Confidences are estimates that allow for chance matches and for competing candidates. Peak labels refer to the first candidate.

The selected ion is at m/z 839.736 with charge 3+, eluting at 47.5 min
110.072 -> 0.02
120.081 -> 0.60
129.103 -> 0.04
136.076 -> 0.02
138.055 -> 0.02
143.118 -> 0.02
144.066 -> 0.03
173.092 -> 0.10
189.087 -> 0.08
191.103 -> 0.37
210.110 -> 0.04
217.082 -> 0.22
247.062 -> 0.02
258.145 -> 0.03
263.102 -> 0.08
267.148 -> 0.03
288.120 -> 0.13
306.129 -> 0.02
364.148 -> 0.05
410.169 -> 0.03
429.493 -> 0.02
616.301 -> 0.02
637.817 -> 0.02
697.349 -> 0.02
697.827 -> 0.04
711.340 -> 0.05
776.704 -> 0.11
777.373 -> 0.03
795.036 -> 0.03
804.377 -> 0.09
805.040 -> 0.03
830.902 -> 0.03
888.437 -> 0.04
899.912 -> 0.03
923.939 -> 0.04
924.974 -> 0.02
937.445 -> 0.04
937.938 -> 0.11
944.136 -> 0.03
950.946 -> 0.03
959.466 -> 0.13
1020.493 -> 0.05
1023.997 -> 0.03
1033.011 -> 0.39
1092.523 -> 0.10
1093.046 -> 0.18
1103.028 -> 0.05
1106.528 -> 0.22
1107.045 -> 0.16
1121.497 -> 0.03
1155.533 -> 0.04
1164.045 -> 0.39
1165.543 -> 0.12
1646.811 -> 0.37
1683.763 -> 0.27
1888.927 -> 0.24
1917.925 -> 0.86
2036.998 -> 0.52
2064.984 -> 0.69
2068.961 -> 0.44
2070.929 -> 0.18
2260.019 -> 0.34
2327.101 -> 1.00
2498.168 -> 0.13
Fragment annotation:
- 191.103: y2 +TA
- 306.129: y3 +D
- 937.445: y16(2+)
- 2260.019: y20
- 258.145: b3 +SGI
- 1646.811: b15
- 888.437: b16(2+) +E
- 923.939: b17(2+) +A
- 1917.925: b18 +A
- 959.466: b18(2+)
- 2064.984: b19 +F
- 1033.011: b19(2+)
- 1106.528: b20(2+) +F
- 2327.101: b21 +D
- 1164.045: b21(2+)
- 173.092: y2-18
- 288.120: y3-18
- 899.912: y15-18(2+)
- 950.946: b18-17(2+)
- 1023.997: b19-18(2+)
- 1155.533: b21-17(2+)
- 2036.998: a19
- 189.087: DT-28 internal
- 217.082: DT internal
- 263.102: FD internal
- 364.148: FDT internal
- 410.169: FFD internal
- 110.072: imm. H
- 120.081: imm. F
Rank 1: SGIGTLDGFRHRHPDEAAFFDTA, very likely, 90%
Modifications: none | Chemical formula: C111H161N33O35 | Theoretical neutral mass: 2516.1833 Da | Bonds covered: 9 of 22 | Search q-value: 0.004 | Organism: Homo sapiens | Residues whose order the peaks leave open: S1-I3, G4-D7, G8-D15, T22-A23

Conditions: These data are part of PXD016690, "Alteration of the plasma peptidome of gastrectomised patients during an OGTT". Source species: Homo sapiens. The sample: material: blood plasma; extract: acetonitrile precipitation and HLB solid-phase extraction (peptides). Sample preparation did not include digestion with a protease. Recorded on Q Exactive.